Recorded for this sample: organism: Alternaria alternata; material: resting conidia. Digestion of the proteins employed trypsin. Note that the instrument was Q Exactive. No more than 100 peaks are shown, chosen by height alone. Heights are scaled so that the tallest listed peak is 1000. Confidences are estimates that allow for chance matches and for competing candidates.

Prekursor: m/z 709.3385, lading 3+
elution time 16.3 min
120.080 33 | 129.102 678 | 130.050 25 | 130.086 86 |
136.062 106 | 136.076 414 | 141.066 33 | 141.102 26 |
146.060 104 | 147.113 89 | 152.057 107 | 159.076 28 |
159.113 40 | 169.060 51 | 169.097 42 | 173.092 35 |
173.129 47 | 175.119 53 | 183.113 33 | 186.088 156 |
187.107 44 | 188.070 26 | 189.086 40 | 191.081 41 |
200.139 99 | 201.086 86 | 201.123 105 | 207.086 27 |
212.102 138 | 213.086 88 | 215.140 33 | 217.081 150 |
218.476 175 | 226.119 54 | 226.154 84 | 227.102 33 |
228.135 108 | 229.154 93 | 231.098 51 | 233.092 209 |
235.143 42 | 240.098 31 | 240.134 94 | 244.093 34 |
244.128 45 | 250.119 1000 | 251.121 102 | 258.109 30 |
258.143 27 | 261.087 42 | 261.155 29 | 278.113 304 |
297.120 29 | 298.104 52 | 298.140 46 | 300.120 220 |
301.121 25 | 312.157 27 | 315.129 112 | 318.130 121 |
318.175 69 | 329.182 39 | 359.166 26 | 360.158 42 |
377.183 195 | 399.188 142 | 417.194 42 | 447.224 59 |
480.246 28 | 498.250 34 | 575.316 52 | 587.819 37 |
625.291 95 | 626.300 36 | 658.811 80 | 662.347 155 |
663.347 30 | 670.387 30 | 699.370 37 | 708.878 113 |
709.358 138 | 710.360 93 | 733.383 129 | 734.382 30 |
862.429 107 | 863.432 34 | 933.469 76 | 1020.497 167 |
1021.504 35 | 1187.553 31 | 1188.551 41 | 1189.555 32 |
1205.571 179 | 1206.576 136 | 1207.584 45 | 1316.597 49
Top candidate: NYVSETVQGQSAEASKEGNK
Probability correct: 99%
Runners-up: none close
Molecular formula: C87H140N26O36
Precursor mass error: +0.6 ppm
Explained intensity: 70%
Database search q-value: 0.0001
Cleavage: one end was not made by the enzyme
Labelled peaks: y1 = 147.113, y2 = 261.155, y3 = 318.175, y4 = 447.224, y5 = 575.316, y6 = 662.347, y7 = 733.383, y8 = 862.429, y9 = 933.469, y10 = 1020.497, y12 = 1205.571, b2 = 278.113, b3 = 377.183, y1-H2O = 129.102, y1-NH3 = 130.086, y2-NH3 = 244.128, y12-H2O = 1187.553, y12-NH3 = 1188.551, y13-NH3 = 1316.597, y13-NH3^2 = 658.811, b2-NH3 = 261.087, b3-NH3 = 360.158, a2 = 250.119, SA-H2O internal = 141.066, SA internal = 159.076, VS-CO internal = 159.113, VS-H2O internal = 169.097, AE-CO internal = 173.092, TV-CO internal = 173.129, TV-H2O internal = 183.113, QG internal = 186.088, VS internal = 187.107, SE-CO internal = 189.086, VQ-CO internal = 200.139, AE internal = 201.086, TV internal = 201.123, ET-H2O internal = 213.086, SE internal = 217.081, VQ internal = 228.135, ET internal = 231.098, KE-H2O internal = 240.134, KE internal = 258.143, SET-H2O internal = 300.120, SET internal = 318.130, TVQ internal = 329.182, immonium Y = 136.076, a2 iso1 = 251.121, SET-H2O internal iso1 = 301.121, y6 iso1 = 663.347, y7 iso1 = 734.382, y8 iso1 = 863.432, y10 iso1 = 1021.504, y12-NH3 iso1 = 1189.555, y12 iso1 = 1206.576, y12 iso2 = 1207.584